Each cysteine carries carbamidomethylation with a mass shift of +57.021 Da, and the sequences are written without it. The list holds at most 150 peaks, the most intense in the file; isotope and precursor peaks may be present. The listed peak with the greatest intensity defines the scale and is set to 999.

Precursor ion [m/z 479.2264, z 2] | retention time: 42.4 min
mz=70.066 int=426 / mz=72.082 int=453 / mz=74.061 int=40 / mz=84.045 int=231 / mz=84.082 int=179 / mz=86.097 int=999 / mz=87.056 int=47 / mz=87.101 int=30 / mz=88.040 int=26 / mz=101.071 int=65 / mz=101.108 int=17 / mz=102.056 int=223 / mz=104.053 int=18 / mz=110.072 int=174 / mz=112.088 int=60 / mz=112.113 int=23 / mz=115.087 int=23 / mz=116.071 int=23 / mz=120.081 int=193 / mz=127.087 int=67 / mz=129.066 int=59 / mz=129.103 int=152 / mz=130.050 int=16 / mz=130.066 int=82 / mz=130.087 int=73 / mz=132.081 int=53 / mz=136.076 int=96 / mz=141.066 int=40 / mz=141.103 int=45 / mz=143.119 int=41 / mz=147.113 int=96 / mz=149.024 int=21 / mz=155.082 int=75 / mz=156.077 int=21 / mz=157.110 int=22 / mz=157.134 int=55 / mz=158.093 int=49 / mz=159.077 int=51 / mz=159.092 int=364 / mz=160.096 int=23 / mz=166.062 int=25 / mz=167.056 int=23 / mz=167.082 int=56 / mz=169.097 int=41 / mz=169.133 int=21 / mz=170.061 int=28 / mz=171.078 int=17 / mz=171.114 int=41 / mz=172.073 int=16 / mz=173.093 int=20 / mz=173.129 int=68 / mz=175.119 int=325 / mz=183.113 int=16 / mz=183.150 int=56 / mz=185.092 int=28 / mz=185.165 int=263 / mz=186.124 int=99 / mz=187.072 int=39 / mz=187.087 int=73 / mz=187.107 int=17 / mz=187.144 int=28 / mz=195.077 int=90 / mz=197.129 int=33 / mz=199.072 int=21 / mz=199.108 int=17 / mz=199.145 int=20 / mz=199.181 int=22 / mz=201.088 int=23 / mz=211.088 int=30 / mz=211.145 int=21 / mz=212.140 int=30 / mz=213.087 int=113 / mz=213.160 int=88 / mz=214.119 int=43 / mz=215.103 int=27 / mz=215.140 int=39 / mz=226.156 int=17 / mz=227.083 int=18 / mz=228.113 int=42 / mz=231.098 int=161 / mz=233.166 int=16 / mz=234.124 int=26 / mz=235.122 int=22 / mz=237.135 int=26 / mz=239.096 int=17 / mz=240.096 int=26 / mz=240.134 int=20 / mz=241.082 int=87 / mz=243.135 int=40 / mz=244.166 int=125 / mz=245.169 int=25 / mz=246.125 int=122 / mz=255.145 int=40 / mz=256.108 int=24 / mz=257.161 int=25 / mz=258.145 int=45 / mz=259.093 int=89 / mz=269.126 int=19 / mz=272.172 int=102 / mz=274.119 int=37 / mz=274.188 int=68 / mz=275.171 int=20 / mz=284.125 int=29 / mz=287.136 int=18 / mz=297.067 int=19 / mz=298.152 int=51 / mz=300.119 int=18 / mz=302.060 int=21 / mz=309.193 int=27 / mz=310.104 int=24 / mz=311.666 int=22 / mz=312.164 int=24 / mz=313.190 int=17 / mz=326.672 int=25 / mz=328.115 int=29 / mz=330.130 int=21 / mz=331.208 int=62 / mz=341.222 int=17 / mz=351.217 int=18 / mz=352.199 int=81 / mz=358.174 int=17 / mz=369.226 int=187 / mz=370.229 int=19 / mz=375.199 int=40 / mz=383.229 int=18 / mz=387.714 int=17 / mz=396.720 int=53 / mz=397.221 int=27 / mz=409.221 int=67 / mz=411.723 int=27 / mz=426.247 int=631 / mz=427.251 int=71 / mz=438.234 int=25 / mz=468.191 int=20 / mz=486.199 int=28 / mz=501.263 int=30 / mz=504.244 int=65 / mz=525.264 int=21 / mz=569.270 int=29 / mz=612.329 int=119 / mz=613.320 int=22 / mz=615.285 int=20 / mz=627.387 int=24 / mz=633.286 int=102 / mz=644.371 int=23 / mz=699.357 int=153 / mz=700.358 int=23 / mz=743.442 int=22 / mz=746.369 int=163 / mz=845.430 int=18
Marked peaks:
y1 +R 175.119
y2 +P 272.172
y3 +P 369.226
y4 +G 426.247
y5 +W 612.329
y6 +S 699.357
b2 +EE 259.093
y1-H2O 157.110
y1-NH3 158.093
y2-NH3 255.145
y3-H2O 351.217
y3-NH3 352.199
y4-NH3 409.221
y5-NH3 2+ 298.152
b2-H2O 241.082
b3-H2O 328.115
a1 102.056
a2 231.098
immonium P 70.066
immonium E-H2O 84.045
immonium R-NH3 112.088
immonium W 159.092
immonium W iso1 160.096
y3 iso1 370.229
y4 iso1 427.251
y6 iso1 700.358
Suggested sequence: EESWGPPR
ID confidence: 99%
Matched intensity: 35%
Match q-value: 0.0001
Taxon: Homo sapiens
Measured neutral mass: 956.438 Da
Stretches of unproven order: none

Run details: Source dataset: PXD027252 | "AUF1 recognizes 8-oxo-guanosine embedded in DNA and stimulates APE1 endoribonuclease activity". The sample was sourced from Homo sapiens. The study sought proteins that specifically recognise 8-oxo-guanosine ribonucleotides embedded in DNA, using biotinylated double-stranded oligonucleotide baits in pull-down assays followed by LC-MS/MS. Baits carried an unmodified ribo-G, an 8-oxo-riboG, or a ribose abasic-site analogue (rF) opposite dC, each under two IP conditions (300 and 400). Cleavage enzyme: trypsin. The spectra come from Q Exactive, and fragmentation was by HCD.